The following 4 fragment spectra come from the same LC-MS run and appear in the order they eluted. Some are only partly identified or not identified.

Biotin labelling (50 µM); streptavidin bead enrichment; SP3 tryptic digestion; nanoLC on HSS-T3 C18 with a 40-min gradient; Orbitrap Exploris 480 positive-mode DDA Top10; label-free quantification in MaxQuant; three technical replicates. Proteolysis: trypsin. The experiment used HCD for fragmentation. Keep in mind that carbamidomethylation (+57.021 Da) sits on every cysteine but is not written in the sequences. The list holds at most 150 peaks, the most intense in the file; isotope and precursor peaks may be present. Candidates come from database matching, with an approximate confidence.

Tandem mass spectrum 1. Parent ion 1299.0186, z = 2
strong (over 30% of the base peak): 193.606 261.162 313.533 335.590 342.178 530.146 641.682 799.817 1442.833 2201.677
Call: INNIYNNNNNCDNNNCDNNNR (0.25)
Peak identities:
* 342.178 = b3

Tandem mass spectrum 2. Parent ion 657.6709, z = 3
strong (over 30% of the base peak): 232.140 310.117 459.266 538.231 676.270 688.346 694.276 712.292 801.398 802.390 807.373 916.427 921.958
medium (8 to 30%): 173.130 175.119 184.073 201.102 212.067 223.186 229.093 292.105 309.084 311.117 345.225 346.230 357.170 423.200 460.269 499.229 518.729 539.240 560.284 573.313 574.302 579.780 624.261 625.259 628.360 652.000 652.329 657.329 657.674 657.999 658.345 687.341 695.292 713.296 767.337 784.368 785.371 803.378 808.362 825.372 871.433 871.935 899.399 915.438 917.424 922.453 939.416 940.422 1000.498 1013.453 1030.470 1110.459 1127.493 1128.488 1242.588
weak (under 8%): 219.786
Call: no peptide assigned

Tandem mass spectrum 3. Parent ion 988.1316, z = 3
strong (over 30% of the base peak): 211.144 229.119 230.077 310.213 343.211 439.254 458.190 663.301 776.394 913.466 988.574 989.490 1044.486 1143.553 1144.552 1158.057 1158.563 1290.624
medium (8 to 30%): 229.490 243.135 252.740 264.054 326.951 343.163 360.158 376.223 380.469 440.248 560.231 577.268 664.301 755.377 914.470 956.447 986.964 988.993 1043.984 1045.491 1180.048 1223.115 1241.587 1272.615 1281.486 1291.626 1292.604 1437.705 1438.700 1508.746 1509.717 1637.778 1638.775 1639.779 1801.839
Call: unknown

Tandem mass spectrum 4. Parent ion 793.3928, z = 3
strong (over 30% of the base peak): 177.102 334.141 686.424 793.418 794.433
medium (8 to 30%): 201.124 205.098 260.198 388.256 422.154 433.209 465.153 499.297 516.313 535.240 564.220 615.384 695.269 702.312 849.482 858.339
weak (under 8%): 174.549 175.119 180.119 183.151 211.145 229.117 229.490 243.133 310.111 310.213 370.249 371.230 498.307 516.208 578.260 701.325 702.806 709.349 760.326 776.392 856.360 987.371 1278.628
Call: unassigned